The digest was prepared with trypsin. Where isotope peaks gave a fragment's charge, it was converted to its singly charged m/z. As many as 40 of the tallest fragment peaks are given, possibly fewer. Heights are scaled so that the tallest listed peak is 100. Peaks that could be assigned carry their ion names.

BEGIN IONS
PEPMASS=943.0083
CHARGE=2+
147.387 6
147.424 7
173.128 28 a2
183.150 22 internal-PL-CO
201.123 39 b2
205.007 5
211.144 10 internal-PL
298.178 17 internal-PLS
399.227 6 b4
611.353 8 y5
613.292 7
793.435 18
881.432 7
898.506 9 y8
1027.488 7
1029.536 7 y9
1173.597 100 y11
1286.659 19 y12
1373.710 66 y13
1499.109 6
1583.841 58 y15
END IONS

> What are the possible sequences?
SITPLSLGSMSSLHDVLK
Confidence: firm

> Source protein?
non-specific serine/threonine protein kinase (LOC118276640, A0A9R0DZ51, Spodoptera frugiperda), residues 1787 to 1804; the same sequence is also encoded elsewhere (other genes: 2).

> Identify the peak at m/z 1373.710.
m/z 1373.710 is labelled y13, which refers to the last 13 residues (SLGSMSSLHDVLK), charge 1+.

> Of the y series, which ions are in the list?
y5, y8, y9, y11, y12, y13 and y15.